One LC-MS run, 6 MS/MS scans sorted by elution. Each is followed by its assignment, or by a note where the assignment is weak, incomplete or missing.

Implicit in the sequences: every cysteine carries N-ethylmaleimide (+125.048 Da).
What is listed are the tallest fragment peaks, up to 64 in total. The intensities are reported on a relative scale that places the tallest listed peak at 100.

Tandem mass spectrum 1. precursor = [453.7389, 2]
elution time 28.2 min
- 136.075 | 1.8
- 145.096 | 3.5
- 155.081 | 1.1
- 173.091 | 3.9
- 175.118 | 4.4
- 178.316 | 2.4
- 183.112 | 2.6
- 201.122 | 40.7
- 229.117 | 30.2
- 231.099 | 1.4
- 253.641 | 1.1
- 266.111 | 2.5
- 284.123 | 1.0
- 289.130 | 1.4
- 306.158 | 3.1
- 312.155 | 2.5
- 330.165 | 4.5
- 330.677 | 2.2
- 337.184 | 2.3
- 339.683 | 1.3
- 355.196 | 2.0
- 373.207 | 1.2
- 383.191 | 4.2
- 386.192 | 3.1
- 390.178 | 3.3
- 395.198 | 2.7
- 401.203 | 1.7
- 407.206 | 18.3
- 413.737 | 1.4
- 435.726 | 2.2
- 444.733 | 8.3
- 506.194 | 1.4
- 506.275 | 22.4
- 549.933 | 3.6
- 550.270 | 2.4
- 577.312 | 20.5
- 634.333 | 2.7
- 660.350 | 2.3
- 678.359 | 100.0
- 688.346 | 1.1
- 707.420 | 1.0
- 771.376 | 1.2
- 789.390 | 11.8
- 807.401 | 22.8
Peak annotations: 175.118: y1+, 306.158: y2+, 407.206: y3+, 506.275: y4+, 253.641: y4++, 577.312: y5+, 678.359: y6+, 339.683: y6++, 807.401: y7+, 229.117: b2+, 330.165: b3+, 401.203: b4+, 289.130: y2-NH3+, 390.178: y3-NH3+, 660.350: y6-H2O+, 330.677: y6-H2O++, 789.390: y7-H2O+, 395.198: y7-H2O++, 312.155: b3-H2O+, 383.191: b4-H2O+, 201.122: a2+, 373.207: a4+, 444.733: precursor-H2O++, 145.096: int TA-CO, 155.081: int TA-H2O, 173.091: int TA, 231.099: int ET
Suggested sequence: VETAVTMR (99%)
Modified residues: none; Formula: C37H67N11O13S

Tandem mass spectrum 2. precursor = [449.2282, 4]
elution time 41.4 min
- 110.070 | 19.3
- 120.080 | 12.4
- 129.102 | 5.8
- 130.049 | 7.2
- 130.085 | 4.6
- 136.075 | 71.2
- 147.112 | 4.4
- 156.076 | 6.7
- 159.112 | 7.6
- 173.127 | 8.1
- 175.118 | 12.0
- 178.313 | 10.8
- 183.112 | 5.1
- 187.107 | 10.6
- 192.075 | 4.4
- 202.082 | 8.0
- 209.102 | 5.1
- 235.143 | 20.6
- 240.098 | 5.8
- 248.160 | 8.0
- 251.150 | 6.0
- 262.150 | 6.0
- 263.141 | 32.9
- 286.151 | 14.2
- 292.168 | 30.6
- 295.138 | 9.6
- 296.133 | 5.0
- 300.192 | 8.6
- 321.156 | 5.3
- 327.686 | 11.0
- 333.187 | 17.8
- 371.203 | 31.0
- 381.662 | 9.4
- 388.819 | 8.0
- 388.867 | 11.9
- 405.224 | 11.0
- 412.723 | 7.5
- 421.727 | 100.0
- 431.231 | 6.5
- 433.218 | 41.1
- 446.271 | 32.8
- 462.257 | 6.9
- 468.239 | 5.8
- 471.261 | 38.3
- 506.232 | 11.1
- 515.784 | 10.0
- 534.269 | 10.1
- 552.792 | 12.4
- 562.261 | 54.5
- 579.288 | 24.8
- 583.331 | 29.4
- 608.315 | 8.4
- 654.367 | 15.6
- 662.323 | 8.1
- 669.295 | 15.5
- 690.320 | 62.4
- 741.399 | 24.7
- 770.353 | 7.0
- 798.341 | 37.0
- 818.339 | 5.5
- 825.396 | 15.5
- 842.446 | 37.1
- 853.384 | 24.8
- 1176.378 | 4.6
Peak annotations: 175.118: y1+, 262.150: y2+, 333.187: y3+, 446.271: y4+, 583.331: y5+, 292.168: y5++, 654.367: y6+, 327.686: y6++, 741.399: y7+, 371.203: y7++, 842.446: y8+, 421.727: y8++, 471.261: y9++, 552.792: y10++, 286.151: b2+, 433.218: b3+, 562.261: b4+, 690.320: b5+, 853.384: b6+, 412.723: y8-H2O++, 462.257: y9-H2O++, 405.224: a3+, 534.269: a4+, 662.323: a5+, 209.102: int AH, 235.143: int YV-CO, 251.150: int HL, 263.141: int YV, 296.133: int SAH, 110.070: H immonium, 120.080: F immonium, 136.075: Y immonium
Suggested sequence: REFEQYVTSAHLASR (99%)
Modified residues: none; Formula: C78H120N24O25

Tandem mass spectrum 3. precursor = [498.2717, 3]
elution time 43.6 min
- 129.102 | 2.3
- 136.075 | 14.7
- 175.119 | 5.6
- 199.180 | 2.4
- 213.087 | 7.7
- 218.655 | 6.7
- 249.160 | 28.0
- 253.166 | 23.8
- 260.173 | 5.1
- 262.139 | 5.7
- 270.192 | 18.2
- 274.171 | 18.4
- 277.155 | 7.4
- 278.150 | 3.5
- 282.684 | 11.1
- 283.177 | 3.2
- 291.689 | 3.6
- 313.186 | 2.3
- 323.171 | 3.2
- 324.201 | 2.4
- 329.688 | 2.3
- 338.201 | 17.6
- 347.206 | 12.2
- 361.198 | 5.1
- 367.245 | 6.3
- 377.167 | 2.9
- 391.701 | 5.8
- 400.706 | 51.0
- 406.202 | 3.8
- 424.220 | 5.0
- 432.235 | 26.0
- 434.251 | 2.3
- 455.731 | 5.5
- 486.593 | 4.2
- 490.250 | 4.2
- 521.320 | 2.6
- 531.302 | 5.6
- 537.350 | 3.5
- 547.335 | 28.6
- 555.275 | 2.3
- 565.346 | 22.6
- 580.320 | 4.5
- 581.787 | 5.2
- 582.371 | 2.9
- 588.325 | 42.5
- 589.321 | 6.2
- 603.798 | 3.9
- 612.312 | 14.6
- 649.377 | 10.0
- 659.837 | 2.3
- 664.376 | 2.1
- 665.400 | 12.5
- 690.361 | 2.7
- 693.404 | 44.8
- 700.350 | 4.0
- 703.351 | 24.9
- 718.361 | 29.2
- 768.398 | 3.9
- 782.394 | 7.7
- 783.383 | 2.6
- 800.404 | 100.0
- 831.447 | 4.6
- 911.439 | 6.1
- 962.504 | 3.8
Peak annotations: 175.119: y1+, 361.198: y2+, 432.235: y3+, 531.302: y4+, 588.325: y5+, 703.351: y6+, 800.404: y7+, 400.706: y7++, 612.312: y11++, 690.361: y12++, 270.192: b2+, 367.245: b3+, 565.346: b5+, 283.177: b5++, 693.404: b6+, 347.206: b6++, 962.504: b9+, 782.394: y7-H2O+, 783.383: y7-NH3+, 391.701: y7-H2O++, 911.439: y8-NH3+, 455.731: y8-H2O++, 555.275: y10-NH3++, 603.798: y11-NH3++, 253.166: b2-NH3+, 547.335: b5-H2O+, 274.171: b5-H2O++, 338.201: b6-H2O++, 537.350: a5+, 213.087: int PD, 424.220: int PPTQ
Suggested sequence: IRPPTQPDGVAWR (99%)
Modified residues: none; Formula: C67H105N21O18
Likely co-fragmented peptide: YIEVIDDK (2+, m/z 497.76): 262.139: y2+, 277.155: b2+, 377.167: y3+, 490.250: y4+, 589.321: y5+, 718.361: y6+, 831.447: y7+

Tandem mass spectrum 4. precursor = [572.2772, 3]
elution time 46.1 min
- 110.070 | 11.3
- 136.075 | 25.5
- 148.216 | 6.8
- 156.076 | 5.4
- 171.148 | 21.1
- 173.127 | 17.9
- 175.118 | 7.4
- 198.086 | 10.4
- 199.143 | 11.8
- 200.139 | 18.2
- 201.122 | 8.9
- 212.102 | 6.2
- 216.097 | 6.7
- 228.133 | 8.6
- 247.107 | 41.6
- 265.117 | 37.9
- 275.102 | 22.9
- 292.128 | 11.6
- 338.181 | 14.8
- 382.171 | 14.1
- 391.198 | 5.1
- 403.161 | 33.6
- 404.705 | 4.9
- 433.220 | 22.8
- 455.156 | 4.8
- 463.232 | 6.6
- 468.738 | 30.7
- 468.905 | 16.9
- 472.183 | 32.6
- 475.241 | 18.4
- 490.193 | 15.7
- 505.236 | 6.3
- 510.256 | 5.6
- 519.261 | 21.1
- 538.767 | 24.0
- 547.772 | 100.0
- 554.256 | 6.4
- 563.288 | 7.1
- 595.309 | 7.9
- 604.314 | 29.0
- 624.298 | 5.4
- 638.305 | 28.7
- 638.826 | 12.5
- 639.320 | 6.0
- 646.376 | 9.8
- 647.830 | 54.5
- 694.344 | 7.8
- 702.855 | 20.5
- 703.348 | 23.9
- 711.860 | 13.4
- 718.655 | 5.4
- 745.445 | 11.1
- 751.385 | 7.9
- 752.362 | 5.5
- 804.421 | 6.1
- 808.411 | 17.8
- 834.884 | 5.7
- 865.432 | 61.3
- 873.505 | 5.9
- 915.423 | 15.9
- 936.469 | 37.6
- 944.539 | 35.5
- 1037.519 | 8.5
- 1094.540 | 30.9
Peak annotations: 175.118: y1+, 338.181: y2+, 475.241: y3+, 638.305: y4+, 751.385: y5+, 808.411: y6+, 404.705: y6++, 865.432: y7+, 433.220: y7++, 936.469: y8+, 468.738: y8++, 1037.519: y9+, 519.261: y9++, 1094.540: y10+, 547.772: y10++, 604.314: y11++, 647.830: y12++, 711.860: y13++, 510.256: y9-H2O++, 538.767: y10-H2O++, 595.309: y11-H2O++, 638.826: y12-H2O++, 639.320: y12-NH3++, 702.855: y13-H2O++, 703.348: y13-NH3++, 275.102: b2-H2O+, 403.161: b3-H2O+, 490.193: b4-H2O+, 265.117: a2+, 173.127: int SL-CO, 198.086: int QS-H2O, 201.122: int SL, 216.097: int QS, 228.133: int GGL, 292.128: int YQ, 391.198: int GGLY, 110.070: H immonium, 136.075: Y immonium
Suggested sequence: EYQSLGTAGGLYHYR (99%)
Modified residues: none; Formula: C77H111N21O24

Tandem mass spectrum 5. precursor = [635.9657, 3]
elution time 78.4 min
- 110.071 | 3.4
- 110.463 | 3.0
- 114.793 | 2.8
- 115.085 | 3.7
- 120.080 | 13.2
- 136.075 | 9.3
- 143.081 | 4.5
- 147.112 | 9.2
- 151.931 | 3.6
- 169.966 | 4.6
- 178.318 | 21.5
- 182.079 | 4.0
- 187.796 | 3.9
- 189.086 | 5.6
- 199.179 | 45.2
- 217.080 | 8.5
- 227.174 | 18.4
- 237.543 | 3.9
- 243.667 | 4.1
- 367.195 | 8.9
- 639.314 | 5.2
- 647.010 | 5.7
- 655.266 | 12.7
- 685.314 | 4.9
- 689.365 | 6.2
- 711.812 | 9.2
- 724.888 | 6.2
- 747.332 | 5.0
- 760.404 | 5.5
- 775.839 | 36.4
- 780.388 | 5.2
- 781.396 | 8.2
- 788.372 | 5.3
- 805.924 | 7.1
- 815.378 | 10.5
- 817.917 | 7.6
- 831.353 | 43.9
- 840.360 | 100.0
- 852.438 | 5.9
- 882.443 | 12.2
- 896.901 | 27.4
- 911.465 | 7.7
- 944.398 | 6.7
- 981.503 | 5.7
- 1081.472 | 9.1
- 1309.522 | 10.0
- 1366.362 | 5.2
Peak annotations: 147.112: y1+, 367.195: y3+, 815.378: y6+, 944.398: y7+, 1081.472: y8+, 1309.522: y9+, 655.266: y9++, 711.812: y10++, 747.332: y11++, 775.839: y12++, 840.360: y13++, 896.901: y14++, 227.174: b2+, 639.314: b10++, 831.353: y13-H2O++, 199.179: a2+, 110.071: H immonium, 120.080: F immonium, 136.075: Y immonium
Suggested sequence: LLEGAICHEWFDGYK (50%); alternatively ILEGAICHEWFDGYK (50%)
The sequence fits with Ile and with Leu.

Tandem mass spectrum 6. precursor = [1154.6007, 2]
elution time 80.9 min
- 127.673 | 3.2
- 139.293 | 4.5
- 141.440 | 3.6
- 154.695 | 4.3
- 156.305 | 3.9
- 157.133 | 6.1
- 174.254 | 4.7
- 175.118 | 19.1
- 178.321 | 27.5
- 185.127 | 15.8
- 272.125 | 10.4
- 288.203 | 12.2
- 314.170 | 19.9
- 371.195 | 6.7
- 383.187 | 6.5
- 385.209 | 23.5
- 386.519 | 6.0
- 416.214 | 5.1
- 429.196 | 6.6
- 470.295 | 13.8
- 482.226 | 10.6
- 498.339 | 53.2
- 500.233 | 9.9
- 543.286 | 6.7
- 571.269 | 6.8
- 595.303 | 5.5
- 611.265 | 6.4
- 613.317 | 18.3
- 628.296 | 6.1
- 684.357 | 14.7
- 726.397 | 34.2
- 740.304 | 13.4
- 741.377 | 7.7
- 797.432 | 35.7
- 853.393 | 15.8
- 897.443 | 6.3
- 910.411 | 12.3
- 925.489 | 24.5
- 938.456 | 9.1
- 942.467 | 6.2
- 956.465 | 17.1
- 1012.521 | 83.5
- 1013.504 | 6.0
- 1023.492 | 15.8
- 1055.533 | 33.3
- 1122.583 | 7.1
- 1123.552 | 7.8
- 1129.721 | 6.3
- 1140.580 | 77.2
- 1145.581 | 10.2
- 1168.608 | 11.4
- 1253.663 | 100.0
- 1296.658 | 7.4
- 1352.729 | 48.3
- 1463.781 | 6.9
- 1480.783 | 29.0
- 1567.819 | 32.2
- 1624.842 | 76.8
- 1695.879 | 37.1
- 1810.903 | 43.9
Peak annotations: 175.118: y1+, 288.203: y2+, 498.339: y4+, 726.397: y5+, 797.432: y6+, 925.489: y7+, 1012.521: y8+, 1140.580: y9+, 1253.663: y10+, 1352.729: y11+, 1480.783: y12+, 1567.819: y13+, 1624.842: y14+, 1695.879: y15+, 1810.903: y16+, 185.127: b2+, 314.170: b3+, 385.209: b4+, 613.317: b6+, 684.357: b7+, 741.377: b8+, 956.465: b10+, 1055.533: b11+, 1168.608: b12+, 1123.552: y9-NH3+, 897.443: y16-NH3++, 595.303: b6-H2O+, 938.456: b10-H2O+, 157.133: a2+, 272.125: int AEA, 429.196: int EALD
Suggested sequence: LAEALDAGSQVLQSQACPIIR (99%)
Modified residues: only the fixed ones; Formula: C99H166N28O33S

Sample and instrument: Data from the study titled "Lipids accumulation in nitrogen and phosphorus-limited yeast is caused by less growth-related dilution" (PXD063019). Species listed for the study: Yarrowia lipolytica and Rhodotorula toruloides. The proteins underwent trypsin digestion. Tandem mass spectra were obtained by HCD.